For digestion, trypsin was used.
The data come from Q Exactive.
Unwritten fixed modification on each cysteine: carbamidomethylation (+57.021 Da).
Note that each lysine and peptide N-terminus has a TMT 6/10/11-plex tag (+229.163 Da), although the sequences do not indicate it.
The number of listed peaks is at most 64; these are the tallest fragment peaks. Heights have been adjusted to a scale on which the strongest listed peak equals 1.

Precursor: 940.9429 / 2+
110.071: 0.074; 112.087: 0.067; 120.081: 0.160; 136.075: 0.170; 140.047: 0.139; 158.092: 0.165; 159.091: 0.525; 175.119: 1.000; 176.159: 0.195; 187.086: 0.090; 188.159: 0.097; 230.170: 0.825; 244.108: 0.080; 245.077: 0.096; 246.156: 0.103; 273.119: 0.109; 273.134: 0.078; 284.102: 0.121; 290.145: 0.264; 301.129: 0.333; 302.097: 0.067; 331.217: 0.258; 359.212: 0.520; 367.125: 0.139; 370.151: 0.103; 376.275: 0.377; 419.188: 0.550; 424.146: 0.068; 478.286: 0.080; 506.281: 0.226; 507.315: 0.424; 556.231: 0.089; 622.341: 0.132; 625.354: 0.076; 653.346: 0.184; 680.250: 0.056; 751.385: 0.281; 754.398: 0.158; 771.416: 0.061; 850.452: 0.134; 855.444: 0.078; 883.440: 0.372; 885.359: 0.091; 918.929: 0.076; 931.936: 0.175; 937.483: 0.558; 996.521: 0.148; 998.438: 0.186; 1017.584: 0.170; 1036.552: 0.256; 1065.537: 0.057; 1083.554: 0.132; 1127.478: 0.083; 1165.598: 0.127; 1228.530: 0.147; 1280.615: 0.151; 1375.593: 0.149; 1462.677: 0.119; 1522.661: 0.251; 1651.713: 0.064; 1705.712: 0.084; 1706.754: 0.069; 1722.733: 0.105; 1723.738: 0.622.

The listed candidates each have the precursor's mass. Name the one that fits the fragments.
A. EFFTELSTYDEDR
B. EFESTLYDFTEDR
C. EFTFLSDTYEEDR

A, which is EFFTELSTYDEDR.

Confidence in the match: 99%
Explained peaks: y1 at 175.119 | tag ion at 230.170 | y3 at 419.188 | b1 at 359.212 | b5 at 883.440 | y2 at 290.145 | a1 at 331.217 | y12 at 1522.661 | b2 at 506.281 | y8 at 998.438 | b3 at 653.346 | precursor-H2O++ at 931.936 | imm Y at 136.075 | y1-NH3 at 158.092 | imm F at 120.081 | b4 at 754.398 | y11 at 1375.593 | b6 at 996.521 | y10 at 1228.530 | b7 at 1083.554 | b10 at 1462.677 | y2-NH3 at 273.119 | internal DE at 245.077 | y7 at 885.359 | y9 at 1127.478 | a2 at 478.286 | a5 at 855.444 | a3 at 625.354 | b12 at 1706.754 | imm R-NH3 at 112.087 | b7-H2O at 1065.537 | y5-NH3 at 680.250